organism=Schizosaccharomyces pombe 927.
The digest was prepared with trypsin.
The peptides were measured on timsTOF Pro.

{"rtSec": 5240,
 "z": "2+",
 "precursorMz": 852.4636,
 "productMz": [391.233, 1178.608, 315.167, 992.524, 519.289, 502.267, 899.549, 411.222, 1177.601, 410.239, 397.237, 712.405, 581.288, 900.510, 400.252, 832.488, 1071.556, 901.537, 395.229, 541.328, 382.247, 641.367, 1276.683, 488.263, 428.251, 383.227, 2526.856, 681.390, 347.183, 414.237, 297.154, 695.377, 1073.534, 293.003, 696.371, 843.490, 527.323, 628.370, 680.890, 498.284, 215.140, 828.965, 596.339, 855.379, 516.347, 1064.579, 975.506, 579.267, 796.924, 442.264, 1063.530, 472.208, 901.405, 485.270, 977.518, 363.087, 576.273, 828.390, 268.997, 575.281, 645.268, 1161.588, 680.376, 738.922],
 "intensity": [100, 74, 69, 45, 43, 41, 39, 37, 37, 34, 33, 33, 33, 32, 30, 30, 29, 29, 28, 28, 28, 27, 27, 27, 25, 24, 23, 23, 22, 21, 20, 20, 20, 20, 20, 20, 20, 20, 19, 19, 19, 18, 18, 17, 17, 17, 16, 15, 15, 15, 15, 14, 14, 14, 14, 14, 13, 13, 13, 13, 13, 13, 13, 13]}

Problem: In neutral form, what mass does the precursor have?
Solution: Result 1702.913 Da; calc: (m/z − 1.00728) × 2.

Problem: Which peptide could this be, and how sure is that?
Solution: LNSLVNAC[Carbamidomethyl]SLIQPFK, probability 0.99

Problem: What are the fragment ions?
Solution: 391.23 [y3+], 315.17 [b3+], 992.52 [y8+], 519.29 [y4+], 502.27 [y4-NH3+], 411.22 [b4-NH3+], 1177.60 [y10+], 410.24 [b4-H2O+], 712.41 [b7+], 832.49 [y7+], 641.37 [b6+], 1276.68 [y11+], 428.25 [b4+], 414.24 [int. NSLV], 297.15 [b3-H2O+], 695.38 [y12++], 527.32 [b5+], 975.51 [y8-NH3+], 442.26 [int. SLIQ]

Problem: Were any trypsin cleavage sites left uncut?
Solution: None present.

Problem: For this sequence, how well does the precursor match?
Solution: Against the calculated m/z of 852.4611, the error is +2.9 ppm.